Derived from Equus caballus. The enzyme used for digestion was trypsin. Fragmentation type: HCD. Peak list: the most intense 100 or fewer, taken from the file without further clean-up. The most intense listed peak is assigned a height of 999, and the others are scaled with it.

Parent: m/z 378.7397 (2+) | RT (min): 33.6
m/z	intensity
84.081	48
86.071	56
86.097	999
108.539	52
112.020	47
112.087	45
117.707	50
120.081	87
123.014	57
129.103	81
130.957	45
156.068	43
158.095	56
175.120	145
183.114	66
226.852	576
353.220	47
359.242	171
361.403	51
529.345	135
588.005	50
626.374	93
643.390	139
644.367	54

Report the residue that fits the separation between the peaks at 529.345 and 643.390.
A difference of 114.045 is observed; it matches asparagine (N), residue mass 114.043.

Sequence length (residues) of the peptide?
It has 7 residues.

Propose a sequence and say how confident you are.
LNGLIAR
Reliability: 98%

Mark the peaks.
86.097 = L/I immonium; 112.087 = R-NH3 immonium; 158.095 = y1-NH3+; 175.120 = y1+; 359.242 = y3+; 529.345 = y5+; 626.374 = y6-NH3+; 643.390 = y6+

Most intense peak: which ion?
The signal at m/z 86.097 corresponds to L/I immonium, namely the immonium ion of leucine or isoleucine.

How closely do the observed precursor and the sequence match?
Calc. m/z 378.7400, error -0.7 ppm.

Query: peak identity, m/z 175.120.
m/z 175.120 is due to y1+, that is, the last residue (R), charge 1+.

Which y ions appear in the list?
y1, y3, y5 and y6.